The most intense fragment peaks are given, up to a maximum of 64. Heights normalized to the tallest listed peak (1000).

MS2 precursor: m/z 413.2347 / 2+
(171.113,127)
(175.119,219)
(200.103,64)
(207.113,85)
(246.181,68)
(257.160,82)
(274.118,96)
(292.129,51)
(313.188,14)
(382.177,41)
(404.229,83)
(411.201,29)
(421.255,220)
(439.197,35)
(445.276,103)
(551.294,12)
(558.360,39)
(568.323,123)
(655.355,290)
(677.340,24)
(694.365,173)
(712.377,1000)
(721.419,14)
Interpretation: IGSFFVR
Chance of being right: 0.99
Modified residues: none
Chemical formula: C40H60N10O9
Calculated mass: 824.4545 Da
Explained intensity: 85%
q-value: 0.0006
Protein's organism: Salmo salar
Measured neutral mass: 824.455 Da
Order not fixed by the main ion series: F5-V6
Annotation: {"171.113": "b2", "175.119": "y1", "257.160": "y2-NH3", "274.118": "internal-GSF-H2O", "292.129": "internal-GSF", "382.177": "internal-SFF", "404.229": "precursor-H2O^2", "421.255": "y3", "439.197": "internal-GSFF", "551.294": "y4-NH3", "568.323": "y4", "655.355": "y5", "694.365": "y6-H2O", "712.377": "y6"}

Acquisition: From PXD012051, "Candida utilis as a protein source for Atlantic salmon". Taxon: Salmo salar. Recorded for this sample: material: blood plasma. Proteins were subjected to digestion with trypsin. Acquired on Q Exactive.